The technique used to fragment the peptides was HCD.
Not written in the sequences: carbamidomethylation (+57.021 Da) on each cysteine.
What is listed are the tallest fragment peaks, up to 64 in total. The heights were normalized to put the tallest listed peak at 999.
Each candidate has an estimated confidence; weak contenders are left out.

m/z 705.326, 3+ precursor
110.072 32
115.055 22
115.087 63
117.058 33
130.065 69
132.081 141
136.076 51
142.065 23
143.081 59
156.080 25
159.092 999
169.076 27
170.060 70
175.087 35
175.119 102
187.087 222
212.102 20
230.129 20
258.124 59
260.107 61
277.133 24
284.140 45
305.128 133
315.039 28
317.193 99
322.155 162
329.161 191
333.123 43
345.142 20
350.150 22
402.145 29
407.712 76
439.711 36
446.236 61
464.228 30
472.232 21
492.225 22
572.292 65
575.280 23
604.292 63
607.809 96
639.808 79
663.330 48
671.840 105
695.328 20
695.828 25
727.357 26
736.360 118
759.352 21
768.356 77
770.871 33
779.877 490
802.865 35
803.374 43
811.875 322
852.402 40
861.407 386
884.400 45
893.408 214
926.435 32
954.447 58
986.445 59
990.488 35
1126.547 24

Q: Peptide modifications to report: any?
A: Yes, it is modified: oxidation on M12.

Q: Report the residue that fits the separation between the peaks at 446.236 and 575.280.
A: The spacing comes out at 129.044. That corresponds to glutamate (E), residue mass 129.043.

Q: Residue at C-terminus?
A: Arginine [R].

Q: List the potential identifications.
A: AAWYSEQASIEM(+15.99)REEAAR
Reliability: firm

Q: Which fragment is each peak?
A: 175.12 is y1, 317.19 is y3, 446.24 is y4, 575.28 is y5, 439.71 is y7 2+, 604.29 is y10 2+, 639.81 is y11 2+, 768.36 is y13 2+, 811.88 is y14 2+, 893.41 is y15 2+, 986.45 is y16 2+, 143.08 is b2, 329.16 is b3, 492.23 is b4, 407.71 is y7-CH4SO 2+, 572.29 is y10-CH4SO 2+, 607.81 is y11-CH4SO 2+, 695.33 is y12-NH3 2+, 736.36 is y13-CH4SO 2+, 759.35 is y13-H2O 2+, 779.88 is y14-CH4SO 2+, 802.87 is y14-H2O 2+, 861.41 is y15-CH4SO 2+, 884.40 is y15-H2O 2+, 954.45 is y16-CH4SO 2+, 115.09 is a2, 464.23 is a4, 230.13 is internal-AW-CO, 258.12 is internal-AW, 322.16 is internal-WY-CO, 345.14 is internal-SEQ, 350.15 is internal-WY, 136.08 is imm Y, 159.09 is imm W, 695.83 is y12-NH3 2+ M+1, 803.37 is y14-H2O 2+ M+1

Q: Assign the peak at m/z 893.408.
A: The m/z 893.408 peak is y15 2+, meaning the last 15 residues (YSEQASIEMREEAAR), charge 2+.

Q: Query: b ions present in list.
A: b2, b3 and b4.

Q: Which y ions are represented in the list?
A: y1, y3, y4, y5, y7, y10, y11, y13, y14, y15 and y16.

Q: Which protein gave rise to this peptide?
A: C-terminal-binding protein 1 (CTBP1, Q13363), residues 316 to 333.